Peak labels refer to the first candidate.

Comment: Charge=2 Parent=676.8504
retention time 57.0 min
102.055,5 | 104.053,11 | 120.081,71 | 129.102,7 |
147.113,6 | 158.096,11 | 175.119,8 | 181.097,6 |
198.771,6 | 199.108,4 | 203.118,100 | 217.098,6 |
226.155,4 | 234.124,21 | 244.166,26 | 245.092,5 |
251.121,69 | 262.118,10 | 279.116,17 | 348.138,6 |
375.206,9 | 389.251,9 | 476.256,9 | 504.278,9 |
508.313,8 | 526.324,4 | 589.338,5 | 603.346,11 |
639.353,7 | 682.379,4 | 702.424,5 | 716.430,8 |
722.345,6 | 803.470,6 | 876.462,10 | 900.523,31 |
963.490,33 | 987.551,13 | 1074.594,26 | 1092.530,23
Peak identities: imm(F) (120.081), a2 (251.121), y8 (900.523), y2 (244.166), y10 (1074.594), b2 (279.116), y9 (987.551), imm(M) (104.053), y4 (476.256), y3 (375.206), y1-H2O (129.102), b3-H2O (348.138), y7 (803.470), y1 (147.113), internal PT-H2O (181.097), y6 (702.424), y5 (589.338), internal PT (199.108), y2-H2O (226.155), internal PTLLT (526.324)
Possible peptides:
1. FMSSPTLLTMPK (0.99)
Modifications: none | Chemical formula: C61H101N13O17S2 | Monoisotopic mass: 1351.6880 Da | Error: -1.3 ppm | Explained intensity: 53% | Bond coverage: 10 of 11 | Residues whose order the peaks leave open: F1-M2
Apparently also in the isolation window: NFESC(+57.02)LVDTIR, 2+, precursor 677.33. Ions: y1 (175.119), b2 (262.118), y3 (389.251), y4 (504.278), y5 (603.346), y6 (716.430), y7 (876.462), y8 (963.490), y9 (1092.530)

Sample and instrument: Sample organism: Schistosoma mansoni. Experimental condition: material: esophageal fragment; time: adult, 45 days after mouse infection. The sample was digested using trypsin.